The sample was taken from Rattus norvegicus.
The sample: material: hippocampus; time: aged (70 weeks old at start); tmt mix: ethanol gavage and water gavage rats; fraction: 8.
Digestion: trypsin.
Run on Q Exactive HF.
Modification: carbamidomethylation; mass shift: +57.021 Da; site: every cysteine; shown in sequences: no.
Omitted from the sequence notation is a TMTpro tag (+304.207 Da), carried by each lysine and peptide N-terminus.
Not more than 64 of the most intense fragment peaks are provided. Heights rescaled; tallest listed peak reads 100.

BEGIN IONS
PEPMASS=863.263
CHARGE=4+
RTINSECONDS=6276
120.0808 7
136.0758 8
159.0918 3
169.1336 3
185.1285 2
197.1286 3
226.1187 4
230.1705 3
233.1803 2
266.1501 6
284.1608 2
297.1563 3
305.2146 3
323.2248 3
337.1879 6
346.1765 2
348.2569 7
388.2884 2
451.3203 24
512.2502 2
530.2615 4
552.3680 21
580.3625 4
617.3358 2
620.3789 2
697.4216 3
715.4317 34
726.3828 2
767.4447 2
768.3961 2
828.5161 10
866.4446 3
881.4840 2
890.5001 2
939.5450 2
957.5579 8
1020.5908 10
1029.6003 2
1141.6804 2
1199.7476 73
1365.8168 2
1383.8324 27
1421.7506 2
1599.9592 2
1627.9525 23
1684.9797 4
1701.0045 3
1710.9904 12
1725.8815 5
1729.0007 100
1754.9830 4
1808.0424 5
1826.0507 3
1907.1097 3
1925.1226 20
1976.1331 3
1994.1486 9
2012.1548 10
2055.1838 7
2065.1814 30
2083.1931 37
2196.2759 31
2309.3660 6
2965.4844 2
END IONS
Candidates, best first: {"AMIFKPSPFTPVSALLLAEIYTK": "99%"}
Mods: only the fixed ones
Elemental formula: C146[13C]21H268N28[15N]6O40S
Monoisotopic mass: 3449.0229 Da
Cleavages seen: 17 of 22
From protein: 4-trimethylaminobutyraldehyde dehydrogenase (Aldh9a1, Q9JLJ3)
Residues: 176-198
Organism: Rattus norvegicus
Peak annotations: Imm-F (120.08) | Imm-Y (136.08) | int. PV-28 (169.13) | int. AL (185.13) | int. PV (197.13) | int. PVS-18 (266.15) | int. PVS (284.16) | intact tag (305.21) | int. PFT (346.18) | a(1) (348.26) | y(1) (451.32) | int. PSPFT (530.26) | y(2) (552.37) | b(3) (620.38) | y(3)-18 (697.42) | y(3) (715.43) | b(4) (767.44) | y(4) (828.52) | y(5)-18 (939.55) | y(5) (957.56) | y(7) (1141.68) | b(5) (1199.75) | b(7)-18 (1365.82) | b(7) (1383.83) | a(9) (1599.96) | b(9) (1627.95) | a(10) (1701.00) | b(10)-18 (1710.99) | b(10) (1729.00) | b(11)-18 (1808.04) | b(11) (1826.05) | b(12)-18 (1907.11) | b(12) (1925.12) | b(13)-18 (1994.15) | b(13) (2012.15) | a(14) (2055.18) | b(14)-18 (2065.18) | b(14) (2083.19) | b(15) (2196.28) | b(16) (2309.37)